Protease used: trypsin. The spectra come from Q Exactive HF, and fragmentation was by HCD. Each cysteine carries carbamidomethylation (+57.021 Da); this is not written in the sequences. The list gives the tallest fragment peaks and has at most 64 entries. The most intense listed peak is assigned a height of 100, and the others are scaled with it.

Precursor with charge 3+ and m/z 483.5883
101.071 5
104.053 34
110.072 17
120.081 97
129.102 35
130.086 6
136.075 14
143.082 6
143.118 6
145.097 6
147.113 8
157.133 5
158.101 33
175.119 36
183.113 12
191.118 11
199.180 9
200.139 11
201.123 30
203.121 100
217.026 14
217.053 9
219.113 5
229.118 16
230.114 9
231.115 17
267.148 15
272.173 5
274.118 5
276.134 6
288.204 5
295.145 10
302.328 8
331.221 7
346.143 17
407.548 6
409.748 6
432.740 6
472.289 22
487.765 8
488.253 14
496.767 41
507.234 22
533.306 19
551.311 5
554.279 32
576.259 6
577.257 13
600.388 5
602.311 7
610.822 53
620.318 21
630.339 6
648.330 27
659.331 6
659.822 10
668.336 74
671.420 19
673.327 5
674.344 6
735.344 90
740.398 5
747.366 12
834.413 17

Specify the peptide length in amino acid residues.
Number of residues: 11.

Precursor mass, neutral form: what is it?
That works out to 1447.743 Da: (m/z − 1.00728) × 3.

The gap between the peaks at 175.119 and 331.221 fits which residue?
The distance between the peaks is 156.102, which fits the residue mass of arginine (R), 156.101.

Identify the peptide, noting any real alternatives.
1. LDLDQKEFERR, 99%

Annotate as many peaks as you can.
  120.08 F immonium
  668.34 y10^2
  610.82 y9^2
  496.77 y7^2
  175.12 y1
  554.28 y8^2
  201.12 a2
  229.12 b2
  488.25 y7-NH3^2
  659.82 y10-NH3^2
  487.77 y7-H2O^2
  602.31 y9-NH3^2
  331.22 y2
  659.33 y10-H2O^2
  432.74 y6^2
  407.55 y9^3
  101.07 Q immonium